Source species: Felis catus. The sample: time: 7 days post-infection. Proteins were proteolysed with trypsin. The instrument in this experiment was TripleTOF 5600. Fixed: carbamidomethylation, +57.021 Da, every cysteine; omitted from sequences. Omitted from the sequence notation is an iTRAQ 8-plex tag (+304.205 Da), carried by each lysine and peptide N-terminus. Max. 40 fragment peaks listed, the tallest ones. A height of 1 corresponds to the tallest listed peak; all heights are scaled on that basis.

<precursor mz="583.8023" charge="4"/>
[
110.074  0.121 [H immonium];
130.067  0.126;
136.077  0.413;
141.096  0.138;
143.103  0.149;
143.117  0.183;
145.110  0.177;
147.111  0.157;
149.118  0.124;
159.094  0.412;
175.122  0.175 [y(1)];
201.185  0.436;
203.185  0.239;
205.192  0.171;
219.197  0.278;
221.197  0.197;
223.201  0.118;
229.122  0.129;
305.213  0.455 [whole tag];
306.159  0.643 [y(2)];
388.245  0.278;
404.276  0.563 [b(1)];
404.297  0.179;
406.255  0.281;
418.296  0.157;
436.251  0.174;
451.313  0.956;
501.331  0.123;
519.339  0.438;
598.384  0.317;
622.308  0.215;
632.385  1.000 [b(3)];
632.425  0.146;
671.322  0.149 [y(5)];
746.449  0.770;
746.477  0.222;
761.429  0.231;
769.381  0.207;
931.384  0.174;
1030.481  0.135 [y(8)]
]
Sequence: VLDAPGGGSMLVMEHLDMR [90%]
Monoisotopic mass: 2331.1692 Da
Precursor mass error: +4.7 ppm
Taxon: Felis catus
Precursor neutral mass: 2331.180 Da